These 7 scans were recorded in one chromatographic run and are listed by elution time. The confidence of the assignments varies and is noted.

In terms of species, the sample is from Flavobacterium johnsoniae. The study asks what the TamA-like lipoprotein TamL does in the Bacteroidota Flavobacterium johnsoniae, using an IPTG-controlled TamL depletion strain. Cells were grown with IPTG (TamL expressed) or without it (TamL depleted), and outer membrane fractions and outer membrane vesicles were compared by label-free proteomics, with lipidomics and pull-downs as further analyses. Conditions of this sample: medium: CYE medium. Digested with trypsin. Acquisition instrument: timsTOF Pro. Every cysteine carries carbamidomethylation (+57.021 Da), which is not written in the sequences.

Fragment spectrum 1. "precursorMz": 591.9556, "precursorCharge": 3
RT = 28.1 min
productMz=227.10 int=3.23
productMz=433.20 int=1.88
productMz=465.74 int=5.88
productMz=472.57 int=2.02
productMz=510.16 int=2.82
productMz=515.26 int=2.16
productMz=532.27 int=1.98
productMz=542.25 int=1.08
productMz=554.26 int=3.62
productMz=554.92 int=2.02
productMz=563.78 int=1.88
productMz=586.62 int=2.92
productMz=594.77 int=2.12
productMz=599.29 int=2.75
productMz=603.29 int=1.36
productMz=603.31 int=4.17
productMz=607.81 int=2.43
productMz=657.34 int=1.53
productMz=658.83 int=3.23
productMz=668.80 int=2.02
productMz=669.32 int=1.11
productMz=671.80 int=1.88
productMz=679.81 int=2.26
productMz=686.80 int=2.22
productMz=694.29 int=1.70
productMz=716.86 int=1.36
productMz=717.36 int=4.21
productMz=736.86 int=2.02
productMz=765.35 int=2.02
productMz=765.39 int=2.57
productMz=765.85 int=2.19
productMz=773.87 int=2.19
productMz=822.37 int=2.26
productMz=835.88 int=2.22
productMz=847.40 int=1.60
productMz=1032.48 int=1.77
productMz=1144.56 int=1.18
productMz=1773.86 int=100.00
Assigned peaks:
433.20 y3 +EER
532.27 y4 +V
603.31 y5 +A
717.36 y6 +N
1032.48 y8 +WE
658.83 y10^2 +RK
773.87 y12^2 +DD
554.26 y13^3 +N
765.35 y12-NH3^2
822.37 y13-NH3^2
1773.86 precursor
765.85 y12-NH3^2 iso1
Proposed sequence: LNDDRKWENAVEER (0.90)
Mods: none
Explained intensity: 70%
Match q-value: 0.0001

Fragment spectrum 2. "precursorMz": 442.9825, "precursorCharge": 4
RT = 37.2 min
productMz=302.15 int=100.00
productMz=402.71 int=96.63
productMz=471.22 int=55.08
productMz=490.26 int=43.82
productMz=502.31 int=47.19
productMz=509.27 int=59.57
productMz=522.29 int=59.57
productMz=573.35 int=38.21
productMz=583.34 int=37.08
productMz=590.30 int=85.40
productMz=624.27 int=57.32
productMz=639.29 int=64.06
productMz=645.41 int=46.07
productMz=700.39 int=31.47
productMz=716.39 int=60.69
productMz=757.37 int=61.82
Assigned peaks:
639.29 y5
471.22 y8^2 +NTS
757.37 y13^2
502.31 b5
Proposed sequence: AIAVFVQVNTSFEESK (0.90)
Mods: none
Explained intensity: 24%
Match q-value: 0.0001

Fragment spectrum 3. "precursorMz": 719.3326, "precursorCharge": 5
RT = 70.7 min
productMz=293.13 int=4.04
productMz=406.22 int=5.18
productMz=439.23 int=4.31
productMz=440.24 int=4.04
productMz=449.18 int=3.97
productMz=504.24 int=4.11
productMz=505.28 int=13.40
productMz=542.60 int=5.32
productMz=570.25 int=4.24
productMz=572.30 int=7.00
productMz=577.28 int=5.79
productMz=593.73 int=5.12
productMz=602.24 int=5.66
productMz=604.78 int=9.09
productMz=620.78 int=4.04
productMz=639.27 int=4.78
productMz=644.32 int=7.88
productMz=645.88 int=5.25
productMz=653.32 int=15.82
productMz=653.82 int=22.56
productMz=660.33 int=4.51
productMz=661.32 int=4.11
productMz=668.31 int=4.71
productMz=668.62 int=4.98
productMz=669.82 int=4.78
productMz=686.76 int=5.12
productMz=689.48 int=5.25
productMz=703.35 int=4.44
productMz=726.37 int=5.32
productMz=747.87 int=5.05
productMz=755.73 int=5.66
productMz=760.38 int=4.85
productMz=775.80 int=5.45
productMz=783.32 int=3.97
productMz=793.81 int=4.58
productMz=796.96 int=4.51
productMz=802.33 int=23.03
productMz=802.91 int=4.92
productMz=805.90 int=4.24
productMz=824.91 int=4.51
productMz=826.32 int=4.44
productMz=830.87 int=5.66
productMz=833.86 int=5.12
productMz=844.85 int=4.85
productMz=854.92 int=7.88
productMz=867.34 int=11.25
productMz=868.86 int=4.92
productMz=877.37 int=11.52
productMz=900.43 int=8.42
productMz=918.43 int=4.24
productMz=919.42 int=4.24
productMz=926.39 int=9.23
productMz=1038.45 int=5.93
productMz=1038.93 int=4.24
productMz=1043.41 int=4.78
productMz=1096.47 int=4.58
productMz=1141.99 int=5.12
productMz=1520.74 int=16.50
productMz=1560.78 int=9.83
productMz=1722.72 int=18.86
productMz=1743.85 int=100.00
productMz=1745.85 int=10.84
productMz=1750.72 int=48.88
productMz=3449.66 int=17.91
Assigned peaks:
293.13 y2 +HH
406.22 y3 +L
505.28 y4 +V
604.78 y10^2
653.32 y11^2 +P
1743.85 y15
802.33 b13^2
1750.72 b14 +F
644.32 y11-H2O^2
686.76 b11-NH3^2
793.81 b13-NH3^2
867.34 b14-NH3^2
1722.72 a14
439.23 internal-VPQN
653.82 y11^2 iso1
Proposed sequence: WPYDYSNPNHDVDFVPQNVPMKEGEEVLHH (0.90)
Mods: none
Explained intensity: 50%
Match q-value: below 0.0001

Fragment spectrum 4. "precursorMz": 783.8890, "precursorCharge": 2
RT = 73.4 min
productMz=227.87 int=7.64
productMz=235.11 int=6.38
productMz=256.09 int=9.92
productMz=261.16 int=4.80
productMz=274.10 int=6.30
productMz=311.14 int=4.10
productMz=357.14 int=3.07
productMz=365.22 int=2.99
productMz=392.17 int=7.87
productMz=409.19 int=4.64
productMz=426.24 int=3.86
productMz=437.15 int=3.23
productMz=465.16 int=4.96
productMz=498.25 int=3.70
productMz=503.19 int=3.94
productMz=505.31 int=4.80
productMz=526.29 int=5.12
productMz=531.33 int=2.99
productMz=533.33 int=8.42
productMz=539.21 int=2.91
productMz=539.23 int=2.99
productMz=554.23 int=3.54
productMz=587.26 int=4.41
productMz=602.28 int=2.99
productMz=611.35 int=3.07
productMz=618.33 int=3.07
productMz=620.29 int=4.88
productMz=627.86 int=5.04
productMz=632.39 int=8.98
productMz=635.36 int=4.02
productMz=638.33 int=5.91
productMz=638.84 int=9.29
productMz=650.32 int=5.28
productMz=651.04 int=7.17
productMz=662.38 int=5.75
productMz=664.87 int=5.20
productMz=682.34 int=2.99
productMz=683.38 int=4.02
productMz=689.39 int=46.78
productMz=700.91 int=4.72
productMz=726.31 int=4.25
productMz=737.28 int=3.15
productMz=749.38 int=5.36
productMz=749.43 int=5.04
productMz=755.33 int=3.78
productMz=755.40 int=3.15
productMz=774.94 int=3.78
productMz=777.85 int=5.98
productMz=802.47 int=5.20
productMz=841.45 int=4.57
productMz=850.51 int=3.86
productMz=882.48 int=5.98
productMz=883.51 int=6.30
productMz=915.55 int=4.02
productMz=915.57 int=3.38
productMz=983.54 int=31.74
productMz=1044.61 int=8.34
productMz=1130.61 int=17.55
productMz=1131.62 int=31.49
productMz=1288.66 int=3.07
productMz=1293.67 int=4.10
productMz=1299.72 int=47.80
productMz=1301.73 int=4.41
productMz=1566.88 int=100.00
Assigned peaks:
533.33 y5
632.39 y6 +V
882.48 y8 +SY
983.54 y9 +T
1130.61 y10 +F
1293.67 y11 +Y
274.10 b3 +DSA
638.33 y11-H2O^2
256.09 b3-H2O
Proposed sequence: DSAYFTSYVTTLAK (0.90)
Mods: none
Explained intensity: 18%
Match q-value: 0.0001

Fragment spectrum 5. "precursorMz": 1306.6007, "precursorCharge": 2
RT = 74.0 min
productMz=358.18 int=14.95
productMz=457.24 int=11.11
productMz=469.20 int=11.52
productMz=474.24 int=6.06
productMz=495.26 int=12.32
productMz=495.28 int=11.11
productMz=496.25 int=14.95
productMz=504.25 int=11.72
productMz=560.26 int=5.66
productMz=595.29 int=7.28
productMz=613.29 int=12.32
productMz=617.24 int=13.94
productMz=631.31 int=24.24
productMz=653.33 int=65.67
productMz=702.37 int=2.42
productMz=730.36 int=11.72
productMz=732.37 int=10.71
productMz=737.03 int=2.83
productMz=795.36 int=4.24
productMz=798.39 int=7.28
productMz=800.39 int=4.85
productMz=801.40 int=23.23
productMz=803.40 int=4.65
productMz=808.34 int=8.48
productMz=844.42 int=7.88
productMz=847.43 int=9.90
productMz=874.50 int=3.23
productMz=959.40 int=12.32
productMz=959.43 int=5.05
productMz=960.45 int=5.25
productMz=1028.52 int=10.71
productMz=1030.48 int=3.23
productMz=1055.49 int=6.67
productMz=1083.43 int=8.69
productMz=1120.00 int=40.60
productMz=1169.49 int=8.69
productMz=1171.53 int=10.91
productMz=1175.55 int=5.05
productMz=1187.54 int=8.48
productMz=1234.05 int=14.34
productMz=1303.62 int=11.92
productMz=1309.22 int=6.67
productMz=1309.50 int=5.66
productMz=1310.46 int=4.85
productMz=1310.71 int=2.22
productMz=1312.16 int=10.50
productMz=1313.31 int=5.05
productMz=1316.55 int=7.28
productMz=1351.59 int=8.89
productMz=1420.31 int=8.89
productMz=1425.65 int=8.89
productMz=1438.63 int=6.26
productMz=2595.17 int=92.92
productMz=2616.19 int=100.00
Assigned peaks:
495.26 y4
653.33 y6 +GT
800.39 y7 +F
1028.52 y9 +DL
1175.55 y10 +F
1425.65 y12 +YS
1055.49 y19^2
631.31 b7
730.36 b8 +V
844.42 b9 +N
959.43 b10 +D
1187.54 b12 +NN
613.29 b7-H2O
Proposed sequence: SSVTQGAVNDNNYSFDLFGTYNAK (0.90)
Mods: none
Explained intensity: 25%
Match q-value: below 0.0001

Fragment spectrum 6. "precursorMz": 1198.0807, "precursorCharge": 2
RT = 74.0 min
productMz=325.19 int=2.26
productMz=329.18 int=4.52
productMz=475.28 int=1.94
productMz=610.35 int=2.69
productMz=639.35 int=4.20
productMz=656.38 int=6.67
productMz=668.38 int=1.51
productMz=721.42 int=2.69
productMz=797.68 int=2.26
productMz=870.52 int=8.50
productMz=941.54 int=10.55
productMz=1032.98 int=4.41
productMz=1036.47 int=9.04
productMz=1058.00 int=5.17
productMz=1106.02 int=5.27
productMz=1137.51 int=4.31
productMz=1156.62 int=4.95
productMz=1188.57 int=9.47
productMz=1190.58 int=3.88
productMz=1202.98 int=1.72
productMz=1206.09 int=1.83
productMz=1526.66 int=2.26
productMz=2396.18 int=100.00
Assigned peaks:
1106.02 y20^2
656.38 b6
870.52 b8 +TL
941.54 b9 +A
1156.62 b11 +NT
639.35 b6-NH3
325.19 internal-PNI
329.18 internal-NIT
610.35 internal-PNITLA
Proposed sequence: ALFPNITLANTSNSDDSEVMQK (0.60)

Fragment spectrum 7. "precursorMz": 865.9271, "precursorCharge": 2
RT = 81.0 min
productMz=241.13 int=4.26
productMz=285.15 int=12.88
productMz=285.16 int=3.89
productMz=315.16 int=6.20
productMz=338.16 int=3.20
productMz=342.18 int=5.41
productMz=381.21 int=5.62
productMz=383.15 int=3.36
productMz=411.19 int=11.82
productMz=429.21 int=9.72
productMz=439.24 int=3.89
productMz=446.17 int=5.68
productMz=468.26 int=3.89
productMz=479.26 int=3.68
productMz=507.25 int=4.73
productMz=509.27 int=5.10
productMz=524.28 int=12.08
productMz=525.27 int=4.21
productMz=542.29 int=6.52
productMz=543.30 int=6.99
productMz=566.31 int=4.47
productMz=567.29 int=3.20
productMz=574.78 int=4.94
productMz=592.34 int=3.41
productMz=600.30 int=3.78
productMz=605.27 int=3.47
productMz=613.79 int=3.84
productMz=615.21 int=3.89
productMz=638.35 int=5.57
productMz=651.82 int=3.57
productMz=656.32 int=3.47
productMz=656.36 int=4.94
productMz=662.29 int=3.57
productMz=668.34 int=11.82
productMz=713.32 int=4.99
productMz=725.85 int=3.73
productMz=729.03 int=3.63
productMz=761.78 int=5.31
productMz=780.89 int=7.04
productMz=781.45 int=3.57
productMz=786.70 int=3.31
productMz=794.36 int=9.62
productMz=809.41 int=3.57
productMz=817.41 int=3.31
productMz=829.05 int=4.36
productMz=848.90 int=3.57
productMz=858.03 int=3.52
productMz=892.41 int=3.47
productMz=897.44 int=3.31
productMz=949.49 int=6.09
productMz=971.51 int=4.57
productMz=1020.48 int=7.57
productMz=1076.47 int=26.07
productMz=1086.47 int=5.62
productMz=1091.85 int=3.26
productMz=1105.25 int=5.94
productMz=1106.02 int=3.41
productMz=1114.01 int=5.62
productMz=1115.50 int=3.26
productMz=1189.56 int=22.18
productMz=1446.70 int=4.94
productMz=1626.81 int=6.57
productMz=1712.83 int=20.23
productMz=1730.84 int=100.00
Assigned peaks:
381.21 y3 +FSK
509.27 y5 +GA
1076.47 y10
1189.56 y11 +L
651.82 y12^2 +I
1446.70 y14 +GS
285.16 b3 +NGL
342.18 b4 +G
429.21 b5 +S
542.29 b6 +I
897.44 y9-CH4SO
411.19 b5-H2O
524.28 b6-H2O
525.27 b6-NH3
638.35 b7-NH3
1730.84 precursor
315.16 internal-GLGS
Proposed sequence: NGLGSILDM(+15.99)FTGGAFSK (0.90)
Mods: oxidation on M9
Explained intensity: 49%
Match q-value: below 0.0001